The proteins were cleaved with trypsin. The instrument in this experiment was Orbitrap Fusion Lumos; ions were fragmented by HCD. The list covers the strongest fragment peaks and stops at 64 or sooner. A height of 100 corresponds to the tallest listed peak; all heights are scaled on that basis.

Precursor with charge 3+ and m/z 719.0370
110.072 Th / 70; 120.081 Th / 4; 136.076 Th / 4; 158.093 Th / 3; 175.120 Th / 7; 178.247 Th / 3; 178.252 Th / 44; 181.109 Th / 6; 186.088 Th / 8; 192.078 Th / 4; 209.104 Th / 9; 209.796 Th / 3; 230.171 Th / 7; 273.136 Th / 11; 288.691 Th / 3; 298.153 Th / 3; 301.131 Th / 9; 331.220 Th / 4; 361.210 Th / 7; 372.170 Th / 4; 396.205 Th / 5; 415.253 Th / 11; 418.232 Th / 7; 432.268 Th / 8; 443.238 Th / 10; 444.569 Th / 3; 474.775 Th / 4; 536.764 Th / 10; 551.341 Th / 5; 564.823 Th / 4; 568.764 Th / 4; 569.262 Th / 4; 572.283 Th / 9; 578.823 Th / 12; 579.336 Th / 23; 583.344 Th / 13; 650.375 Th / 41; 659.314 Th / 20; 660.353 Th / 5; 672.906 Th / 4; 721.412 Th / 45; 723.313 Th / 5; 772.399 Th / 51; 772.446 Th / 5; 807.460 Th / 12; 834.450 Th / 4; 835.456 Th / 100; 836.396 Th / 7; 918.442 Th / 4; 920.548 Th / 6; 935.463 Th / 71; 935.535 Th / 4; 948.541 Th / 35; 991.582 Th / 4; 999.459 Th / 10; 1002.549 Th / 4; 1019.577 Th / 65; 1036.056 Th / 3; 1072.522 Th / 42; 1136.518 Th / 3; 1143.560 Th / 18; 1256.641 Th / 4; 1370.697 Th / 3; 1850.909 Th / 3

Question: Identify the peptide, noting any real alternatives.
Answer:
* (+229.16)-TTFAANLAHYLSEQGM(+15.99)R: 99%

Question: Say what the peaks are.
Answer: 110.072 (imm(H)), 120.081 (imm(F)), 136.076 (imm(Y)), 158.093 (y1-NH3), 175.120 (y1), 181.109 (int. AH-CO), 186.088 (int. AN), 209.104 (int. AH), 230.171 (cleaved tag), 273.136 (int. HY-CO), 301.131 (int. HY), 331.220 (b1), 372.170 (int. AHY), 432.268 (b2), 443.238 (y4-CH4SO), 536.764 (y9-CH4SO^2), 551.341 (a3), 568.764 (y9^2), 569.262 (y9^2 M+1), 572.283 (y5-CH4SO), 578.823 (b9^2), 579.336 (b3), 650.375 (b4), 659.314 (y6-CH4SO), 660.353 (b10^2), 721.412 (b5), 723.313 (y6), 772.399 (y7-CH4SO), 807.460 (a6), 835.456 (b6), 836.396 (y7), 920.548 (a7), 935.463 (y8-CH4SO), 948.541 (b7), 991.582 (a8), 999.459 (y8), 1002.549 (b8-NH3), 1019.577 (b8), 1072.522 (y9-CH4SO), 1136.518 (y9), 1143.560 (y10-CH4SO), 1256.641 (y11-CH4SO)

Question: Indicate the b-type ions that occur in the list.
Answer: b1, b2, b3, b4, b5, b6, b7, b8, b9 and b10.

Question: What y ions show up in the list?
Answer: y1, y6, y7, y8 and y9.

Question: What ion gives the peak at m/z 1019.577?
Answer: Identity of m/z 1019.577: b8 - the first 8 residues (TTFAANLA), charge 1+.